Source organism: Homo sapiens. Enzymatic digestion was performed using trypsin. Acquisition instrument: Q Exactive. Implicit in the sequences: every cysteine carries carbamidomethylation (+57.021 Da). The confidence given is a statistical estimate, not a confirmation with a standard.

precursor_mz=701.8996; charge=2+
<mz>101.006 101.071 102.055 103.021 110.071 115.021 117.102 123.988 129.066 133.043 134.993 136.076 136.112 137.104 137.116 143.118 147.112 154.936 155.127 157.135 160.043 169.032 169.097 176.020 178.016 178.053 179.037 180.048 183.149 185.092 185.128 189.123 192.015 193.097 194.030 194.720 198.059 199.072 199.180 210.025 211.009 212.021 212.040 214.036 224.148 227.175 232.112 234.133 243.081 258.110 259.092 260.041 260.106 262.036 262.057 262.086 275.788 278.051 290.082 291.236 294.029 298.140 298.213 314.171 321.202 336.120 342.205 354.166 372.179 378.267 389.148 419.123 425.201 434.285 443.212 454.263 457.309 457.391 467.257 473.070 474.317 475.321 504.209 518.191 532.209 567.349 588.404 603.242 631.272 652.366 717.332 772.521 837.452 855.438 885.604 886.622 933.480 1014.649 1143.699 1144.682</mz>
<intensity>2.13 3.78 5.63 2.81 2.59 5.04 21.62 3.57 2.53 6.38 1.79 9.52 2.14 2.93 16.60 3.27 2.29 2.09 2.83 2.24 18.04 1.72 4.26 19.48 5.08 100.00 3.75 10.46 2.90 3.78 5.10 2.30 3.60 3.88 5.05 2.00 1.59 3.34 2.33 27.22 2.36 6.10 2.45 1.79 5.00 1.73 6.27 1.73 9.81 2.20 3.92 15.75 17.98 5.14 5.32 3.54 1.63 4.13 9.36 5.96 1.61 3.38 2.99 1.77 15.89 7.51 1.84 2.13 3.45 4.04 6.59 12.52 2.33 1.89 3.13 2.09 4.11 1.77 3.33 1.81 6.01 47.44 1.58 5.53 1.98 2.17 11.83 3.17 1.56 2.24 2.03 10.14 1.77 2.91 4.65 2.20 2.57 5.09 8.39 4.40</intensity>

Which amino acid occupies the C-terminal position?
K, lysine.

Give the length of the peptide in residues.
12 amino acid residues.

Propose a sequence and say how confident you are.
VCEEIAIIPSK[Label:13C(6)15N(2)]K[Label:13C(6)15N(2)]
Conf.: very high

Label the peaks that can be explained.
102.055  E immonium
133.043  C(cam) immonium
137.116  y1-18
155.127  y1
232.112  a2
260.106  b2
291.236  y2
298.213  internal IAI
314.171  internal EIA
321.202  internal PSK[Label:13C(6)15N(2)]
354.166  internal EEI-18
372.179  internal EEI
378.267  y3
389.148  b3
419.123  internal CEE
434.285  internal IPSK[Label:13C(6)15N(2)]
443.212  internal EEIA
457.309  y4-18
475.321  y4
518.191  b4
532.209  internal CEEI
588.404  y5
631.272  b5
652.366  y11^2+
772.521  y7
885.604  y8
1014.649  y9
1143.699  y10

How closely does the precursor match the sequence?
The calculated m/z equals 701.9009; accordingly, the error equals -1.8 ppm.

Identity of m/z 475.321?
The peak at m/z 475.321 comes from y4, that is, the last 4 residues (PSKK), charge 1+.